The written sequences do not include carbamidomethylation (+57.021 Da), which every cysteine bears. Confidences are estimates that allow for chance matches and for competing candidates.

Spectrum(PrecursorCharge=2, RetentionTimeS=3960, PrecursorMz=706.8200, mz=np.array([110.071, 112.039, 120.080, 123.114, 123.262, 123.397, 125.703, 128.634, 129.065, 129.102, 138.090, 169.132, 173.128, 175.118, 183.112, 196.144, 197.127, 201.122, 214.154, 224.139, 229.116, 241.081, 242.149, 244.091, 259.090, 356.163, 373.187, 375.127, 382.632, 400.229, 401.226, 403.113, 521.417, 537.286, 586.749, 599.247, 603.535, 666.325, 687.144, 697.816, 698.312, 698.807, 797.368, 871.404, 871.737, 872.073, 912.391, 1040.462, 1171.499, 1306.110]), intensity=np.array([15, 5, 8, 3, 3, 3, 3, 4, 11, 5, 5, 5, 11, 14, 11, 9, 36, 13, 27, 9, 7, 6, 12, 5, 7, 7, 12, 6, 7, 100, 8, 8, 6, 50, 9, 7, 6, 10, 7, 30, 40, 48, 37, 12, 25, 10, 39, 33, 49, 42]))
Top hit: QLMQDMEHPQR - 0.99
Monoisotopic mass: 1411.6337 Da
Organism: Homo sapiens
Observed mass: 1411.625 Da
Order not shown by the fragments: Q1-L2, P9-Q10
Interpreted peaks: 175.118 -> y1 | 400.229 -> y3 | 537.286 -> y4 | 666.325 -> y5 | 797.368 -> y6 | 912.391 -> y7 | 1040.462 -> y8 | 1171.499 -> y9 | 242.149 -> b2 | 373.187 -> b3 | 224.139 -> b2-H2O | 356.163 -> b3-NH3 | 599.247 -> b5-NH3 | 214.154 -> a2 | 697.816 -> precursor-H2O++ | 698.312 -> precursor-NH3++ | 244.091 -> internal-QD | 110.071 -> imm H

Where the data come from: Sample species: Homo sapiens. Which fragmentation method? HCD.